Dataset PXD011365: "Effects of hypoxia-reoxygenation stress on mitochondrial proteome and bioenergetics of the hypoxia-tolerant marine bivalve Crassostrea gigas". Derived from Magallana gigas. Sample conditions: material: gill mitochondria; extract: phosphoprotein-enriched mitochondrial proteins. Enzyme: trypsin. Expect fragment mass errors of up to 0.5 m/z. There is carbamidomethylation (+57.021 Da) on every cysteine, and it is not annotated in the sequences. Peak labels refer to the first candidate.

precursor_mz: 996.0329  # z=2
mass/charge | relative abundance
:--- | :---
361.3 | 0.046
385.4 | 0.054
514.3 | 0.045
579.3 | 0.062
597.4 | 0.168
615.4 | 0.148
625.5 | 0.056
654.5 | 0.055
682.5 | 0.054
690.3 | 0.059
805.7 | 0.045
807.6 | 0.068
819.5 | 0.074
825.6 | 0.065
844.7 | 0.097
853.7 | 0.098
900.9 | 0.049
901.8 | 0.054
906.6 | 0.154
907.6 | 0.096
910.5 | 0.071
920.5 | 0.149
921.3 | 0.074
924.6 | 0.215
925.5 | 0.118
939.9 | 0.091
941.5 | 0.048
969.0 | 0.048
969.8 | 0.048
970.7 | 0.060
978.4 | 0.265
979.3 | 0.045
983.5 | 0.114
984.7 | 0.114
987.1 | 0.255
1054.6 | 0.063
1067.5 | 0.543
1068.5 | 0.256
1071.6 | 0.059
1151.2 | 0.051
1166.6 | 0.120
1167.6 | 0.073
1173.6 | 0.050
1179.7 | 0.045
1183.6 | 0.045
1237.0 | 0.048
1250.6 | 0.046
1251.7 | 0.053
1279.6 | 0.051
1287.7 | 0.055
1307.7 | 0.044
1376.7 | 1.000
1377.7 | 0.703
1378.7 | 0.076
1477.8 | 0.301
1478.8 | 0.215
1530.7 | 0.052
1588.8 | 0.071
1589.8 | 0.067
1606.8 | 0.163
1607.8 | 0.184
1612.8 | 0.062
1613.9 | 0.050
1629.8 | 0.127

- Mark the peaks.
  1376.7 (y12); 1377.7 (y12 13C); 1067.5 (y9); 1477.8 (y13); 1068.5 (y9 13C); 987.1 (parent-H2O++); 1478.8 (y13 13C); 924.6 (b9); 1607.8 (y14 13C); 597.4 (b6-H2O); 1606.8 (y14); 906.6 (b9-H2O); 920.5 (y8); 615.4 (b6); 1166.6 (y10); 925.5 (b9 13C); 853.7 (y15++); 844.7 (y15-H2O++); 907.6 (b9-H2O 13C); 819.5 (y7); 921.3 (y8 13C); 1167.6 (y10 13C); 1588.8 (y14-H2O); 807.6 (b8-H2O); 825.6 (b8); 1054.6 (b10-NH3); 1612.8 (b15-H2O); 690.3 (y6); 1071.6 (b10); 385.4 (b4); 1279.6 (y11); 361.3 (y3); 514.3 (b5)

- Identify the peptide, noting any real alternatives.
  ATLVETPLVFTEETVVDK 0.99

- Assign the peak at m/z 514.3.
  m/z 514.3, ion b5, the first 5 residues (ATLVE), charge 1+.

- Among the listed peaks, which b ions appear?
  b4, b5, b6, b8, b9 and b10.

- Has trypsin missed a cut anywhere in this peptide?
  There are none.

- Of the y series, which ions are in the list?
  y3, y6, y7, y8, y9, y10, y11, y12, y13, y14 and y15.